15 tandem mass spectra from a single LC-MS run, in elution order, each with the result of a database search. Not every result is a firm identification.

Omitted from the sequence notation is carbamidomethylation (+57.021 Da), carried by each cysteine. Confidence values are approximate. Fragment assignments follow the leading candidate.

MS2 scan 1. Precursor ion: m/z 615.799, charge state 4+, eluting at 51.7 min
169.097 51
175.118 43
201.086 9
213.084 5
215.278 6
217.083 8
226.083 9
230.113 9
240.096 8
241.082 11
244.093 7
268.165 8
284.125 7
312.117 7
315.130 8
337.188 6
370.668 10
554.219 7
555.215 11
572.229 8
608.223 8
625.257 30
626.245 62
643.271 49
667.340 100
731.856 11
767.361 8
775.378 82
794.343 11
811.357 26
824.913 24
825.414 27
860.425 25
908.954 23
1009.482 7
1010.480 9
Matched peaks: -
Peptide: no confident match

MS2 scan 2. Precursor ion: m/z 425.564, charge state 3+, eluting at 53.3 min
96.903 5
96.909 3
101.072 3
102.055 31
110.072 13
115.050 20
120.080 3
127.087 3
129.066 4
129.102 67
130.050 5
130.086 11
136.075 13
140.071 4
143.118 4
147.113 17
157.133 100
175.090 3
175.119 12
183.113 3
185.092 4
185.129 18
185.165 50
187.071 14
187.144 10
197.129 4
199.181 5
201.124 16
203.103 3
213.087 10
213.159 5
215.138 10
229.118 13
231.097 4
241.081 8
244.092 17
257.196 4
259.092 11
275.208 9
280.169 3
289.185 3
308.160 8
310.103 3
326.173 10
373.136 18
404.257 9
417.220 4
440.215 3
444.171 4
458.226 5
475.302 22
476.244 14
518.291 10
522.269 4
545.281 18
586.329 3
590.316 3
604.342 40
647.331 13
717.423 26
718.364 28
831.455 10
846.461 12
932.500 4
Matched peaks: -
Peptide: unidentified

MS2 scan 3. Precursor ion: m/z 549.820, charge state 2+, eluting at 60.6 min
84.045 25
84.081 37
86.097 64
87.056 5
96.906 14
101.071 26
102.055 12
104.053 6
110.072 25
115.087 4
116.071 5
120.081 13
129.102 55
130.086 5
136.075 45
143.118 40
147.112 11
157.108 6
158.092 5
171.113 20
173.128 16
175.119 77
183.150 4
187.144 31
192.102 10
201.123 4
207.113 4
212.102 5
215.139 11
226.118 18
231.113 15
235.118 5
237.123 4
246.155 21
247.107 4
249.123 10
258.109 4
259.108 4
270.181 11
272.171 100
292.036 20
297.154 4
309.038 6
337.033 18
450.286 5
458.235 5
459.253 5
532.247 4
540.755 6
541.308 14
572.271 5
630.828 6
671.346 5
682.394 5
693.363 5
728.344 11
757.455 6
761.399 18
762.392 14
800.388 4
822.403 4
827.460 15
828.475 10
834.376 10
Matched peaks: -
Peptide: unidentified

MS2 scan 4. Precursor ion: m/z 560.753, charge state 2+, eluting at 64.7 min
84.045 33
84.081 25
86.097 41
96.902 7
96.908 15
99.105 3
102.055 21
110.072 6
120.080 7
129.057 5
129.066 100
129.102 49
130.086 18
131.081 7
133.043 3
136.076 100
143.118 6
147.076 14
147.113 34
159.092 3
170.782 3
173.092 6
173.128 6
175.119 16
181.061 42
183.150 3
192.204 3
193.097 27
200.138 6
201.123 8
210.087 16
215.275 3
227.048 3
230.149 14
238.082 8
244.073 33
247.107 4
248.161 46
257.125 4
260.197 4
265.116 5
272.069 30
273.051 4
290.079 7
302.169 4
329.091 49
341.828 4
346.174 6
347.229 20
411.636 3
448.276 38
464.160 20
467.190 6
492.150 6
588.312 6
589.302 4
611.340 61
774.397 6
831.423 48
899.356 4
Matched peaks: 84.045 -> imm. E-18, 84.081 -> imm. K-17, 102.055 -> a1, 129.102 -> y1-18, 130.086 -> y1-17, 133.043 -> imm. C(cam), 136.076 -> imm. Y, 147.113 -> y1, 173.128 -> internal TV-28, 201.123 -> internal TV, 230.149 -> y2-18, 247.107 -> internal YT-18, 248.161 -> y2, 265.116 -> internal YT, 272.069 -> b2-18, 290.079 -> b2, 302.169 -> internal TVT, 329.091 -> b3-18, 347.229 -> y3, 448.276 -> y4, 492.150 -> b4-18, 611.340 -> y5, 774.397 -> y6, 831.423 -> y7
Peptide: ECGYYTVTK 99%

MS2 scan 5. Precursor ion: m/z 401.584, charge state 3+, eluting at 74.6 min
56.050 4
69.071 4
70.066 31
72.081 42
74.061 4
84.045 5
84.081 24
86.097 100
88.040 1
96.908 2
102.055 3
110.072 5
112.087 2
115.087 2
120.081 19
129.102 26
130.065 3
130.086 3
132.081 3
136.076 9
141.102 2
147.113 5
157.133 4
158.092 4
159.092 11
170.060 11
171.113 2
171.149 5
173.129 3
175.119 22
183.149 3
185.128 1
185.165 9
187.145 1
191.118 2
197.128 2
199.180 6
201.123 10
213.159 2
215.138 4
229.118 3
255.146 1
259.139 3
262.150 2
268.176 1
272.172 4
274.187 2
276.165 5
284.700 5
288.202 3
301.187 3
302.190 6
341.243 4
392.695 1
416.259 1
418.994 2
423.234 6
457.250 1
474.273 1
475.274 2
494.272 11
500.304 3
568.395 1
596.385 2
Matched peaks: 70.066 -> imm. P, 74.061 -> imm. T, 84.081 -> imm. K-17, 86.097 -> imm. L/I, 112.087 -> imm. R-17, 120.081 -> imm. F, 157.133 -> internal IA-28, 158.092 -> y1-17, 175.119 -> y1, 185.128 -> internal IA, 187.145 -> internal TL-28, 197.128 -> internal TL-18, 215.138 -> internal TL, 259.139 -> y2-17, 268.176 -> b2-17, 276.165 -> y2, 423.234 -> y3, 494.272 -> y4, 568.395 -> a5, 596.385 -> b5
Peptide: KRPTLIAFTR 90%

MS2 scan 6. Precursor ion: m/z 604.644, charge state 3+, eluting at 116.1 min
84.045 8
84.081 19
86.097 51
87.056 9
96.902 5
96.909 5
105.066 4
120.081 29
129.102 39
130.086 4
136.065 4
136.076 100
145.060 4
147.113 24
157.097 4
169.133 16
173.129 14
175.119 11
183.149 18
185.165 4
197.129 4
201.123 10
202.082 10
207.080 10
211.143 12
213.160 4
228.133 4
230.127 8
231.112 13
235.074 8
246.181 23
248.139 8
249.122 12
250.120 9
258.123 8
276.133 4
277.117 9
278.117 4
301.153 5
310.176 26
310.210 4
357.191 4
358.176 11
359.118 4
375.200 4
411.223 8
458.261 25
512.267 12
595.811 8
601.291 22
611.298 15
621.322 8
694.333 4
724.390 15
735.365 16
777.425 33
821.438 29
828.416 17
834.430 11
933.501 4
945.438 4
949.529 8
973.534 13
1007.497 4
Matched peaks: 84.081 -> imm. K-17, 86.097 -> imm. L/I, 87.056 -> imm. N, 129.102 -> y1-18, 130.086 -> y1-17, 136.076 -> imm. Y, 147.113 -> y1, 202.082 -> internal SGG, 301.153 -> b7^2, 310.176 -> y2, 310.210 -> internal PLV, 411.223 -> y7^2, 512.267 -> internal PLVSD, 601.291 -> b7, 611.298 -> y5, 724.390 -> y6, 821.438 -> y7, 828.416 -> b9
Peptide: KSGGVGDLNYPLVSDYK 90%

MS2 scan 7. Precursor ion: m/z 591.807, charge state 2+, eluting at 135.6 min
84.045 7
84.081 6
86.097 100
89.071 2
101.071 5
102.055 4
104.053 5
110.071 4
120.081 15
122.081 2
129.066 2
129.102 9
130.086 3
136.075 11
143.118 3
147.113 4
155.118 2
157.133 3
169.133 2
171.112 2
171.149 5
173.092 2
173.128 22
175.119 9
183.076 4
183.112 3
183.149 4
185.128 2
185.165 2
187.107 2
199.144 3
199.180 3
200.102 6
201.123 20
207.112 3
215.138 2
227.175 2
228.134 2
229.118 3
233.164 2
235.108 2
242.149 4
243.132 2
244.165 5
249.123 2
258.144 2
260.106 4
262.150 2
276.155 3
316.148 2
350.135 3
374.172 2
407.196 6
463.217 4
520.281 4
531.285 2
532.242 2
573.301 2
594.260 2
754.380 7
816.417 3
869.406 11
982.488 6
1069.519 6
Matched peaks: 84.045 -> imm. E-18, 84.081 -> imm. K-17, 86.097 -> imm. L/I, 102.055 -> imm. E, 104.053 -> imm. M, 129.102 -> y1-18, 130.086 -> y1-17, 136.075 -> imm. Y, 147.113 -> y1, 157.133 -> internal AL-28, 173.128 -> a2, 183.112 -> b2-18, 185.128 -> internal AL, 201.123 -> b2, 207.112 -> internal YA-28, 229.118 -> internal ID, 235.108 -> internal YA, 258.144 -> y2-18, 276.155 -> y2, 316.148 -> internal SID, 350.135 -> internal DYA, 374.172 -> internal LME, 407.196 -> y3, 463.217 -> internal IDYA, 520.281 -> y4, 573.301 -> y5-18, 754.380 -> y6, 869.406 -> y7, 982.488 -> y8, 1069.519 -> y9
Peptide: ISIDYALMEK 99%

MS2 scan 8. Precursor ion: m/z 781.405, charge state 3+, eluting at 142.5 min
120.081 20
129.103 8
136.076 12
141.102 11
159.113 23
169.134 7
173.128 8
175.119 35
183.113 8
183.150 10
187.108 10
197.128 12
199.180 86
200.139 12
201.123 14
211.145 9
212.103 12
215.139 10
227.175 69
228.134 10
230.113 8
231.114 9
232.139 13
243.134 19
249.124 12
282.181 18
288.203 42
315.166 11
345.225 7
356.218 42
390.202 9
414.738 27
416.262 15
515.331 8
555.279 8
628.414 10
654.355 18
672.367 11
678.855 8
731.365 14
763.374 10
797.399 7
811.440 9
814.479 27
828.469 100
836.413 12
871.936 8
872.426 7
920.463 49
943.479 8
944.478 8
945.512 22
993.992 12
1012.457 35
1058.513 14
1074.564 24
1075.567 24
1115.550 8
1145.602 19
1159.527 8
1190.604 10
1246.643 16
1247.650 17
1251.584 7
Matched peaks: 120.081 -> imm. F, 173.128 -> internal TV-28, 175.119 -> y1, 183.113 -> internal TV-18, 197.128 -> internal TI-18, 199.180 -> a2, 201.123 -> internal TV, 212.103 -> internal AGT-18, 215.139 -> internal TI, 227.175 -> b2, 230.113 -> internal AGT, 243.134 -> internal LE, 356.218 -> b3, 390.202 -> internal LEF, 414.738 -> y7^2, 555.279 -> internal PAGTVE, 654.355 -> internal PGETIR, 811.440 -> b8-18, 828.469 -> y7, 836.413 -> y15^2, 871.936 -> y16^2, 920.463 -> y17^2, 993.992 -> y18^2, 1058.513 -> y19^2
Peptide: ILEFPAGTVEVNEDPGETIRR 90%

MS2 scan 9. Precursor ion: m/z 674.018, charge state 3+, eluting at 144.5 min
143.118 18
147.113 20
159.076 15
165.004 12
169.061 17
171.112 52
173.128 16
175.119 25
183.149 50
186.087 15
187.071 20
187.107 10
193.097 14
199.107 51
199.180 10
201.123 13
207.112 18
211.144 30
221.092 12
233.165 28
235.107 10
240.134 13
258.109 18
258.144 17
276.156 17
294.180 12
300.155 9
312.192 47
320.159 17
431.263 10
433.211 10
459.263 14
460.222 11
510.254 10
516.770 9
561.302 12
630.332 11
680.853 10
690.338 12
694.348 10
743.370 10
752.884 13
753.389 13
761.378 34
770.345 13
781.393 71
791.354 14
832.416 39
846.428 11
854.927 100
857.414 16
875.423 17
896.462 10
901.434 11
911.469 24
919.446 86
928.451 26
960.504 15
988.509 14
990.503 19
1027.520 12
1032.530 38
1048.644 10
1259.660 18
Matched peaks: 147.113 -> y1, 159.076 -> internal TG, 171.112 -> a2, 173.128 -> internal LS-28, 183.149 -> internal PI-28, 199.107 -> b2, 201.123 -> internal LS, 211.144 -> internal PI, 258.144 -> y2-18, 276.156 -> y2, 294.180 -> b3-18, 312.192 -> b3, 431.263 -> a4, 459.263 -> b4, 460.222 -> y8^2, 516.770 -> y9^2, 561.302 -> y4, 630.332 -> y12^2, 680.853 -> y13^2, 690.338 -> y5, 743.370 -> b8-18, 752.884 -> y15^2, 753.389 -> y15^2 M+1, 761.378 -> b8, 781.393 -> y16^2, 832.416 -> y7, 854.927 -> y17^2, 857.414 -> b10-18, 875.423 -> b10, 901.434 -> y8-18, 911.469 -> y18^2, 919.446 -> y8, 928.451 -> b19-18^2, 988.509 -> b11, 1032.530 -> y9, 1259.660 -> b14
Peptide: TPIFGGSTGGLLSAAEREEK 99%

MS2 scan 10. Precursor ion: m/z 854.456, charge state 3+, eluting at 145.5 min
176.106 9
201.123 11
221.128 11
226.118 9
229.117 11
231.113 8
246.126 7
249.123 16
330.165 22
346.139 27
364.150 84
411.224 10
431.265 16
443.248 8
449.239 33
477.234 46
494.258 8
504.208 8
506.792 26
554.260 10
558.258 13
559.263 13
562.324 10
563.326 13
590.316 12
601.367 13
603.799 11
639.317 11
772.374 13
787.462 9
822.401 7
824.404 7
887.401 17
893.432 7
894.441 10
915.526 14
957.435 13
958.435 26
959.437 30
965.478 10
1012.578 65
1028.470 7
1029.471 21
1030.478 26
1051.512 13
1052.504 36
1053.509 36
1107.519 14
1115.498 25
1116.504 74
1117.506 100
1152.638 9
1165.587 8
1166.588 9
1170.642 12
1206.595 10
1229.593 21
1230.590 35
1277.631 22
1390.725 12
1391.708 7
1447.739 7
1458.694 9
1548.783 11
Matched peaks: -
Peptide: unassigned
Some peaks fit a peptide that may have been co-isolated: CLNGLRETYVALGTPGASVAVGVQK (3+), giving 431.265 -> y4, 601.367 -> y6, 787.462 -> y8, 915.526 -> y10, 1012.578 -> y11, 1107.519 -> b9, 1170.642 -> y13, 1206.595 -> b10, 1277.631 -> b11, 1447.739 -> b13, 1548.783 -> b14

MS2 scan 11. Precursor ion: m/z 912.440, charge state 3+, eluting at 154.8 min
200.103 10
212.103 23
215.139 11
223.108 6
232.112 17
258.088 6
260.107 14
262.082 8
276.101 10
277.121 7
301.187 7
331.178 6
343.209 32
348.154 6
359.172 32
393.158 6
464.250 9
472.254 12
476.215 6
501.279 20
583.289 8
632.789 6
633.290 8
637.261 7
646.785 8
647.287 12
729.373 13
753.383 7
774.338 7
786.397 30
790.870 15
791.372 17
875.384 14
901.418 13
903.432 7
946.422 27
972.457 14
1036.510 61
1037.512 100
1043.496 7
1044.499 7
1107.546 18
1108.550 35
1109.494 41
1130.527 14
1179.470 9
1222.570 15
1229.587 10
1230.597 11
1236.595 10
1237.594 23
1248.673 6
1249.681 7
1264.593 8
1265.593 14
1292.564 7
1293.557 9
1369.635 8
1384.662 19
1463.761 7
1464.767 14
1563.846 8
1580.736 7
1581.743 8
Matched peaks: -
Peptide: no reliable match

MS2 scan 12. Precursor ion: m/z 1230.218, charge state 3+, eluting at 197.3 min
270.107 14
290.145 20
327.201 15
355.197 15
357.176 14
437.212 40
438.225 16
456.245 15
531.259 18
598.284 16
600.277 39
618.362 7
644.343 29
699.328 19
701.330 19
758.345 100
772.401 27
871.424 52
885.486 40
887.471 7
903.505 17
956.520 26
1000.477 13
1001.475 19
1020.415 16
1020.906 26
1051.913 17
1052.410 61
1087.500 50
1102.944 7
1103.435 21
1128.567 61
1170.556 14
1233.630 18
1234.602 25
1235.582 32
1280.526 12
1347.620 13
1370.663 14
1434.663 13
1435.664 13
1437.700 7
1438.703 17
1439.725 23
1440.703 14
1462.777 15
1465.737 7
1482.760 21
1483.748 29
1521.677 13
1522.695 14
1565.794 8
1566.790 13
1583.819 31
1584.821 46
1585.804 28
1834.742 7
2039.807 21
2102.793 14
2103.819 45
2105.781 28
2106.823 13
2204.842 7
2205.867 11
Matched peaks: -
Peptide: no reliable match

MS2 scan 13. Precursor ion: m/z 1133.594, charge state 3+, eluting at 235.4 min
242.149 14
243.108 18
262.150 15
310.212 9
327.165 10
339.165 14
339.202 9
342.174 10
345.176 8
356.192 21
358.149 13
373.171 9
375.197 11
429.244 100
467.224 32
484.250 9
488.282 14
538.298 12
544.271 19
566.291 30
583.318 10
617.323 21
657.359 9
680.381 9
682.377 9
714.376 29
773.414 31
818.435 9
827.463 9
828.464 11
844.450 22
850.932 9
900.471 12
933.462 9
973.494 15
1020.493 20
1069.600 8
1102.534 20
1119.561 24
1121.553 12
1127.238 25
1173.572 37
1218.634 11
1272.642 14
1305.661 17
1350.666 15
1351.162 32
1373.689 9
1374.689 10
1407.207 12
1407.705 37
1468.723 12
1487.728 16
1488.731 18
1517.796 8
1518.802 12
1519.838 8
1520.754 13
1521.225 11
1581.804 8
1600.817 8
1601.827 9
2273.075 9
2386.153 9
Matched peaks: 242.149 -> internal VAA, 262.150 -> y2, 714.376 -> y7-17, 818.435 -> y8, 850.932 -> b17-18^2, 900.471 -> b18-18^2, 933.462 -> y9, 1020.493 -> y10, 1102.534 -> y11-17, 1119.561 -> y11, 1218.634 -> b12, 1305.661 -> y13, 1468.723 -> y14, 1581.804 -> y15
Peptide: IGPGSLIENSHIGENVTVLYSVVSDSIVAADSR 90%

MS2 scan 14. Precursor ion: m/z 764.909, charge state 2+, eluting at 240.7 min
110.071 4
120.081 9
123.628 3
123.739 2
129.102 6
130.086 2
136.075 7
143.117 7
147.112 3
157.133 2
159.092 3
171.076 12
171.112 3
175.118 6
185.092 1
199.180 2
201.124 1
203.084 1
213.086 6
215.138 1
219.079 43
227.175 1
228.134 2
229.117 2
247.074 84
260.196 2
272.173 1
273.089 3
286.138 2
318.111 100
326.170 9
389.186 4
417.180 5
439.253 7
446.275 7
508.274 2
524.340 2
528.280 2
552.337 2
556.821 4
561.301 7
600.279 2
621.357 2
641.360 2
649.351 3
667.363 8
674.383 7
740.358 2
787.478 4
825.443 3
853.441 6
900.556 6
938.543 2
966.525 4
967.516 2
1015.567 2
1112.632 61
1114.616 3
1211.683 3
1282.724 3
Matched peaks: 129.102 -> y1-18, 130.086 -> y1-17, 143.117 -> internal AV-28, 147.112 -> y1, 159.092 -> imm. W, 171.112 -> internal AV, 185.092 -> internal PD-28, 199.180 -> internal LL-28, 201.124 -> internal DL-28, 203.084 -> internal MA, 213.086 -> internal PD, 219.079 -> a2, 227.175 -> internal LL, 229.117 -> internal DL, 247.074 -> b2, 260.196 -> y2, 318.111 -> b3, 326.170 -> internal PDL, 389.186 -> a4, 417.180 -> b4, 439.253 -> internal PDLL, 446.275 -> y3, 528.280 -> internal LLDW, 552.337 -> internal PDLLL, 556.821 -> y9^2, 561.301 -> y4, 667.363 -> internal PDLLLD, 674.383 -> y5, 787.478 -> y6, 900.556 -> y7, 1015.567 -> y8, 1112.632 -> y9, 1211.683 -> y10, 1282.724 -> y11
Peptide: DMAVPDLLLDWLK 99%

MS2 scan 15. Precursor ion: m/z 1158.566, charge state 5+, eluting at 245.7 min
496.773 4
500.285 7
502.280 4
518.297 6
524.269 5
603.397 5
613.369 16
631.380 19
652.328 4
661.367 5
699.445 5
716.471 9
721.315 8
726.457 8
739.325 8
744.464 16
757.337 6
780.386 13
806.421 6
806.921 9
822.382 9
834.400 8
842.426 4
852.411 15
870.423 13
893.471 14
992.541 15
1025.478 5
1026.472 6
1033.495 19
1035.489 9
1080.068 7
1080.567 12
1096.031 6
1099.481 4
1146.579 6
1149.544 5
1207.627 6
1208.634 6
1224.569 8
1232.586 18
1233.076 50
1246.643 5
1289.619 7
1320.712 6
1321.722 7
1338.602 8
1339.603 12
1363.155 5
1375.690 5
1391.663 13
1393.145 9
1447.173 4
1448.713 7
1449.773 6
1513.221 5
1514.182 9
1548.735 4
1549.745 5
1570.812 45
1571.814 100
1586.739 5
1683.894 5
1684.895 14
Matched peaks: -
Peptide: no confident match

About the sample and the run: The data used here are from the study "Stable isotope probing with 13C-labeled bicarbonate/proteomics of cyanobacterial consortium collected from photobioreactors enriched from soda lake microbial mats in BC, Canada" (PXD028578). Sample details: organism: cyanobacterial consortium (Candidatus Phormidium alkaliphilum with heterotrophic bacteria); material: cell pellet; treatment: 13C-bicarbonate (2% 13C); setting: stirred photobioreactor, 16:8 h light:dark. The digestion used trypsin. The mass spectrometer used was Q Exactive, with HCD as the fragmentation method.